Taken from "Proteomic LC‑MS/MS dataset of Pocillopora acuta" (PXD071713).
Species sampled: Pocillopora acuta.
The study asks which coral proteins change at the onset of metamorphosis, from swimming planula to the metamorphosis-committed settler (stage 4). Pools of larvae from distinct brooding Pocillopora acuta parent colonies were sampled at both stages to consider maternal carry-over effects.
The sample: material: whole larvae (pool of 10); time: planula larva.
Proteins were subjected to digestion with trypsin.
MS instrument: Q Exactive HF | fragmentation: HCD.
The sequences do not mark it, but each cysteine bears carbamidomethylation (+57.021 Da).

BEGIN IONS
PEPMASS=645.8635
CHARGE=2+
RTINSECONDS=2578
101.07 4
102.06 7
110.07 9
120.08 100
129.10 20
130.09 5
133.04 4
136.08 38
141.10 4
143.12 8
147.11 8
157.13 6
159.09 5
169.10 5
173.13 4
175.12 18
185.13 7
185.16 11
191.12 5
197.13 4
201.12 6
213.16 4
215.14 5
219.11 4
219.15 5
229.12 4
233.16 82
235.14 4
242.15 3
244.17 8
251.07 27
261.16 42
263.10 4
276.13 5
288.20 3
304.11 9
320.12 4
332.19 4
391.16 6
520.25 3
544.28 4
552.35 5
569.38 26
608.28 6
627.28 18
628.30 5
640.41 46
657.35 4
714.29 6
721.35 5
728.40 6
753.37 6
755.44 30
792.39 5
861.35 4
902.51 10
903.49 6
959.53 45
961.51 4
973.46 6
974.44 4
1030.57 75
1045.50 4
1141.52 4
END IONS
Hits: {"FLAGFDAPLALR": "99%"}
Modified residues: none
Molecular formula: C62H95N15O15
Calculated monoisotopic mass: 1289.7132 Da
Mass error: -0.6 ppm
Intensity explained: 63%
Measured neutral mass: 1289.712 Da
Residues whose order the peaks leave open: F1-L2, P8-A10
Identified fragments: 175.12 y1+ | 288.20 y2+ | 569.38 y5+ | 640.41 y6+ | 755.44 y7+ | 902.51 y8+ | 959.53 y9+ | 1030.57 y10+ | 261.16 b2+ | 332.19 b3+ | 552.35 y5-NH3+ | 233.16 a2+ | 141.10 internal AP-CO | 157.13 internal LA-CO | 169.10 internal AP | 185.13 internal LA | 242.15 internal LAG | 263.10 internal FD | 276.13 internal AGF | 320.12 internal GFD | 391.16 internal AGFD | 120.08 imm F